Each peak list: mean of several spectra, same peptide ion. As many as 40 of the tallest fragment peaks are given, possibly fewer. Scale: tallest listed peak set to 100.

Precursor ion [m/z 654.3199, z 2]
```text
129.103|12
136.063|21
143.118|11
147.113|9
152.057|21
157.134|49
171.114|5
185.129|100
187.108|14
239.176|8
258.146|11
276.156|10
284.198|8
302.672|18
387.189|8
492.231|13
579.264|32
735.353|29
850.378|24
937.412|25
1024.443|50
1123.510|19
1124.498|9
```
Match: IAVSSDGVSSEEK (0.99)
Elemental formula: C53H90N14O24; Bonds covered: 9 of 12; Residues the ladder does not order: I1-A2, G7-V8, S10-E11
Assigned peaks: 129.10 -> y1-H2O | 143.12 -> internal AV-CO | 147.11 -> y1 | 157.13 -> a2 | 171.11 -> internal AV | 185.13 -> b2 | 187.11 -> internal VS | 258.15 -> y2-H2O | 276.16 -> y2 | 284.20 -> b3 | 387.19 -> y3-H2O | 492.23 -> y4 | 579.26 -> y5 | 735.35 -> y7 | 850.38 -> y8 | 937.41 -> y9 | 1024.44 -> y10 | 1123.51 -> y11 | 1124.50 -> y11 13C

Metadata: Sample: Escherichia coli. Acquired with HCD fragmentation.